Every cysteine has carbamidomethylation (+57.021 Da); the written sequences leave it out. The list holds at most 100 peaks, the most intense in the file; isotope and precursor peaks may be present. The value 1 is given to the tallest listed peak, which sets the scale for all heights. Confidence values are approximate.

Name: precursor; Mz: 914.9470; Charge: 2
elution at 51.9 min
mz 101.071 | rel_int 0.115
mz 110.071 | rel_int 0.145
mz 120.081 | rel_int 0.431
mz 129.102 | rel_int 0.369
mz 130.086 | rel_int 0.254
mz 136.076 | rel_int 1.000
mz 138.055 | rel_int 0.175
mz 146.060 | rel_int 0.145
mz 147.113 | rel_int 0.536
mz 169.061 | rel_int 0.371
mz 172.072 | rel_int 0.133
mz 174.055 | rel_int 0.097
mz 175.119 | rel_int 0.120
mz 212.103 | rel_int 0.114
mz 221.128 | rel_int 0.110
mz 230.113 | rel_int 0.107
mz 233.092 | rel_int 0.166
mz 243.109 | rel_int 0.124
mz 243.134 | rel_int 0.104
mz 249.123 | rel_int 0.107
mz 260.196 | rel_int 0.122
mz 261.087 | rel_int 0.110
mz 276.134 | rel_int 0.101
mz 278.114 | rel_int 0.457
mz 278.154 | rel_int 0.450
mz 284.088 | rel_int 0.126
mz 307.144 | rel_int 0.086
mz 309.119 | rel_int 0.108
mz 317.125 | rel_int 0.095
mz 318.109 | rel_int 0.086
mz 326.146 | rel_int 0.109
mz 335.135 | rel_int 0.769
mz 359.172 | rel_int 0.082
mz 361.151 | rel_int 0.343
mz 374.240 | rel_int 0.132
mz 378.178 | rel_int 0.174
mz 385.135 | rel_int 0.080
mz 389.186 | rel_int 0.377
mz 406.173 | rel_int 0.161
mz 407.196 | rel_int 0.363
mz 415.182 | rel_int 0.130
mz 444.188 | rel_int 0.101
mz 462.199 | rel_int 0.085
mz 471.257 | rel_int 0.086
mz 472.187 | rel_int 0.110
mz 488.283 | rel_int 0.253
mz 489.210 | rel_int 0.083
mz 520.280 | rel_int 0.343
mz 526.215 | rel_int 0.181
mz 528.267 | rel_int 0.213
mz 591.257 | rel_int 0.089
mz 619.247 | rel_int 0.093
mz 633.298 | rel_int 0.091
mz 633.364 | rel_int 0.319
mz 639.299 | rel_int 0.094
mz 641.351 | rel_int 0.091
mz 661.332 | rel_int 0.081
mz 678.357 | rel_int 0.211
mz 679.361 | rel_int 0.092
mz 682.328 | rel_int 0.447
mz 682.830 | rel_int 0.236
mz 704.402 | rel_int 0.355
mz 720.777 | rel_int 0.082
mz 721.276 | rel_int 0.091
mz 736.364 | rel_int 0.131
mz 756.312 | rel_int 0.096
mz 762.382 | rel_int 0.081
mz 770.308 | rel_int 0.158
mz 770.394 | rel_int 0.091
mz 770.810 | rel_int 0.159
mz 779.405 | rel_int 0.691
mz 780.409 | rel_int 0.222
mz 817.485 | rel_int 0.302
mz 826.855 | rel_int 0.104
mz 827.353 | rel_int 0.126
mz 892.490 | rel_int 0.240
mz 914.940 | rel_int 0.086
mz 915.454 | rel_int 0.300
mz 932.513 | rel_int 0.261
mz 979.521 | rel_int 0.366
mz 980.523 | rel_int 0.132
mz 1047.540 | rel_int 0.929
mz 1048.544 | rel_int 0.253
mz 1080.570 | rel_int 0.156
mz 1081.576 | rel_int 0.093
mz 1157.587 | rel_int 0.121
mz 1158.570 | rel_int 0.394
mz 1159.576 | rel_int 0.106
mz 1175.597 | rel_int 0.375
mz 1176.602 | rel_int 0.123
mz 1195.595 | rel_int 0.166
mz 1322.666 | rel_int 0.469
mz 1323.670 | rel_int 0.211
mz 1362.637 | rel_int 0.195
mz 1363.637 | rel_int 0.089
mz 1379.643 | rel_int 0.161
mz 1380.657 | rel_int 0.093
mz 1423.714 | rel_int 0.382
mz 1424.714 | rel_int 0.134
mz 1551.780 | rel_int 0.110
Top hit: YNGATFQN(deam)DIALIEMK - almost certain
Modifications: deamidation on N8; Calculated mass: 1827.8713 Da; Mass error: +4.5 ppm; Intensity explained: 58%; Cleavages seen: 14 of 15; Protein: Complement factor I (Cfi, Q61129); Measured neutral mass: 1827.879 Da; Order not shown by the fragments: Y1-N2
Fragment ions:
  101.071 imm(Q)
  120.081 imm(F)
  129.102 y1-H2O
  130.086 y1-NH3
  136.076 imm(Y)
  147.113 y1
  172.072 internal NG
  212.103 internal GAT-H2O
  221.128 internal TF-CO
  230.113 internal GAT
  243.109 internal NGA
  243.134 internal IE
  249.123 internal TF
  261.087 b2-NH3
  276.134 internal FQ
  278.114 b2
  278.154 y2
  307.144 a3
  317.125 b3-H2O
  318.109 b3-NH3
  335.135 b3
  378.178 a4
  389.186 y3-H2O
  406.173 b4
  407.196 y3
  415.182 internal N(deam)DIA
  489.210 b5-H2O
  520.280 y4
  633.364 y5
  704.402 y6
  817.485 y7
  914.940 precursor 2+
  932.513 y8
  1047.540 y9
  1048.544 y9 M+1
  1157.587 y10-H2O
  1158.570 y10-NH3
  1159.576 y10-NH3 M+1
  1175.597 y10
  1176.602 y10 M+1
  1322.666 y11
  1323.670 y11 M+1
  1423.714 y12
  1424.714 y12 M+1
  1551.780 y14

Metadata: The sample was prepared from Mus musculus. Experimental condition: material: blood plasma. Cleavage enzyme: trypsin. Spectra were acquired by HCD fragmentation.